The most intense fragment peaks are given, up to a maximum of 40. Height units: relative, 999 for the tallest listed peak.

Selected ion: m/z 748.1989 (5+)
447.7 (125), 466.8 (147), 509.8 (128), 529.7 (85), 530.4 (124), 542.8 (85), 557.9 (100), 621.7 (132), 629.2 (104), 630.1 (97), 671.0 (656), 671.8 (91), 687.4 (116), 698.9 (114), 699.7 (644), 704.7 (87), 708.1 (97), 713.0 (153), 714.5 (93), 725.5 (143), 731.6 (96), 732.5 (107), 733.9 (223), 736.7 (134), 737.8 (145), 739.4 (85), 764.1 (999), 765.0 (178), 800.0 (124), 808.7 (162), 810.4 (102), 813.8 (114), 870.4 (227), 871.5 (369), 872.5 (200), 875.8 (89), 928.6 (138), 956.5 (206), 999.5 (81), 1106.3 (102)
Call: (+229.16)-GDINIEGPSM(+15.99)NIEGPDLNVEGPEGGLK(+229.16)GPK(+229.16)
Certainty: 0.90
Other candidates: nothing close
Modifications: a TMT 6/10/11-plex tag on the N-terminus, oxidation on M10, a TMT 6/10/11-plex tag on K27 and a TMT 6/10/11-plex tag on K30; Formula: C153[13C]12H269N38[15N]3O54S; Mass error: -0.4 ppm; Share of listed intensity explained: 56%; Bonds covered: 10 of 29; Taxon: Homo sapiens; Order not shown by the fragments: G1-N4, I5-E6, P8-N18, P22-E23, G25-K27, G28-K30
What each peak is: 529.7 = y6^2, 530.4 = y3, 557.9 = y7^2, 629.2 = b4, 671.0 = y9^2, 699.7 = y10^2, 725.5 = b5-17, 764.1 = y11^2, 813.8 = y12^2, 871.5 = b6, 872.5 = b6+i, 928.6 = b7, 956.5 = y24^3, 999.5 = b17^2 or y25^3, 1106.3 = b19^2

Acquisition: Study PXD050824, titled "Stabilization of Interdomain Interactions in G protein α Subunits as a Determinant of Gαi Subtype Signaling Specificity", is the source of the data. Organism(s): Homo sapiens. Cleavage enzyme: trypsin. Spectra from Orbitrap Fusion, fragmentation method CID. Fragment masses are of low resolution, good to about 0.5 m/z.